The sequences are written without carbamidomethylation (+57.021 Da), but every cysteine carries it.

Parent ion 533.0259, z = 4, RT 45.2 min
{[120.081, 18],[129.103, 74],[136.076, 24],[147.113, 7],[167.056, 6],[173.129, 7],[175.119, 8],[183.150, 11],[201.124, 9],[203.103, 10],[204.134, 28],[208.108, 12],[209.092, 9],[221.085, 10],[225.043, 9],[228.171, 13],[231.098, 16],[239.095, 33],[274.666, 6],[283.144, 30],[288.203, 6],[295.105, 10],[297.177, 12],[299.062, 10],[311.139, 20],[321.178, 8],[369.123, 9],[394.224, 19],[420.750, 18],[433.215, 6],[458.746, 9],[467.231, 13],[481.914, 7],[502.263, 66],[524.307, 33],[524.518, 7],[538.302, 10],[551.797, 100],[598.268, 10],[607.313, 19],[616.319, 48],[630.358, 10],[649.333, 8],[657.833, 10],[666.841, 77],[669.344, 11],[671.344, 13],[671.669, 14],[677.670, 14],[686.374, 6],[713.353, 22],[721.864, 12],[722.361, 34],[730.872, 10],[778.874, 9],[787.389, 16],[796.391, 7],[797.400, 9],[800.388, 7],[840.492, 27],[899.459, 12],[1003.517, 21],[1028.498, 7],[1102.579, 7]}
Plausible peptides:
  VKFYMQTEVSELRGQEGK | near certain, 99%
Modified residues: none
Theoretical neutral mass: 2128.0623 Da
Precursor mass error: +5.7 ppm
Intensity explained: 64%
Cleavages seen: 11 of 17
Protein match: Apoptosis-inducing factor 3 (AIFM3, Q96NN9)
Position in protein: 389-406
Organism: Homo sapiens
Observed mass: 2128.074 Da
Stretches of unproven order: V1-K2, F3-Y4, L12-E16
Explained peaks:
551.797 → y10^2
666.841 → y12^2
129.103 → y1-18
502.263 → y9^2
616.319 → y11^2
722.361 → y13-17^2
283.144 → internal FY-28
204.134 → y2
136.076 → Imm-Y
1003.517 → y9
311.139 → internal FY
394.224 → y7^2
607.313 → y11-18^2
120.081 → Imm-F
231.098 → internal TE
787.389 → y14-18^2
228.171 → b2
721.864 → y13-18^2
899.459 → y8-17
669.344 → b5
657.833 → y12-18^2
538.302 → b4
730.872 → y13^2
203.103 → internal TE-28
797.400 → b6
458.746 → y8^2
1102.579 → y10
147.113 → y1
796.391 → y14^2

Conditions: Sample from Homo sapiens. Proteins were subjected to digestion with trypsin. These are HCD spectra.